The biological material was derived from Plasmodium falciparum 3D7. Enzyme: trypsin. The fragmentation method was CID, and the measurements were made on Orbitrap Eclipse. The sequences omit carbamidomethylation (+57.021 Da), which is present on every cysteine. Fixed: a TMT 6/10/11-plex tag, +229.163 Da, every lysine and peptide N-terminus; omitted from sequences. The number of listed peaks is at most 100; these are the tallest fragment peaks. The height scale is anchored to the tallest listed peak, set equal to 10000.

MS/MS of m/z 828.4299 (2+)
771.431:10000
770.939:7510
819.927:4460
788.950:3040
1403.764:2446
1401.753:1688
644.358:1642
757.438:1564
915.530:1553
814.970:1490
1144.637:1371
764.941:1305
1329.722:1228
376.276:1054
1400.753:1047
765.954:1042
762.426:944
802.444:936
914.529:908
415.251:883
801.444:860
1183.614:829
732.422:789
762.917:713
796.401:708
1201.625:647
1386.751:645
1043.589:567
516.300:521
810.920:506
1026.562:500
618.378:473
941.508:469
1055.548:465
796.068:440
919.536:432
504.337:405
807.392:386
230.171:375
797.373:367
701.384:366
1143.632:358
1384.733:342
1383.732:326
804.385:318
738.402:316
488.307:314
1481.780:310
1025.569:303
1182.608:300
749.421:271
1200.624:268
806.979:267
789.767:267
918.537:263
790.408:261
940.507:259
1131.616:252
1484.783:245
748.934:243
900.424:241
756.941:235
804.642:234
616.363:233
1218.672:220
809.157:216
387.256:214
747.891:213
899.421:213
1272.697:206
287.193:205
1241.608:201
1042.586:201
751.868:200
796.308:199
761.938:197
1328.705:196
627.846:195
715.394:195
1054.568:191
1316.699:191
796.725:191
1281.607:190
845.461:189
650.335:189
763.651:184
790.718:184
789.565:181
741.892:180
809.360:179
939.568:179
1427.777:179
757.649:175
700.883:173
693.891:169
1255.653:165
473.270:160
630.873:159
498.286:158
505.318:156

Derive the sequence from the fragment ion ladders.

A neutral mass of 1654.845 Da follows from the precursor at m/z 828.4299 with charge 2+.

y ions: C-terminus first, starting mass water plus a proton (19.018):
y1 376.276: +357.258 = K(+229.16)
y2 504.337: +128.061 = Q
y3 618.378: +114.041 = N
y4 732.422: +114.044 = N
y5 899.421: +166.999 = S(+79.97)
y(n) 1241.608: +342.187 = a gap that could be R + W
Going from the last y ion to the whole peptide (MH+): 414.24 = a gap that could be A + N, or G + Q, after taking off the terminal +229.16

The b series is read from the N-terminus and starts from a proton (1.007):
b1 287.193: +286.186 = G with the terminal +229.16
b2 415.251: +128.058 = Q
b3 516.300: +101.049 = T
b4 644.358: +128.058 = Q
b5 757.438: +113.080 = L/I

GQTQLS[Phospho]NNQK matches; calculated mass 1654.845 Da. The steps do not tell L from I, so the letters chosen there are not shown by the ladders.

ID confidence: very high
Assigned peaks: 230.171 cleaved tag | 287.193 b1+ | 376.276 y1+ | 387.256 a2+ | 415.251 b2+ | 488.307 a3+ | 498.286 b3-H2O+ | 504.337 y2+ | 516.300 b3+ | 616.363 a4+ | 618.378 y3+ | 644.358 b4+ | 715.394 y4-NH3+ | 732.422 y4+ | 757.438 b5+ | 801.444 y5-H3PO4+ | 899.421 y5+ | 900.424 y5+ 13C | 914.529 y6-H3PO4+ | 940.507 b7-H3PO4+ | 1042.586 y7-H3PO4+ | 1143.632 y8-H3PO4+ | 1182.608 b9-H3PO4+ | 1241.608 y8+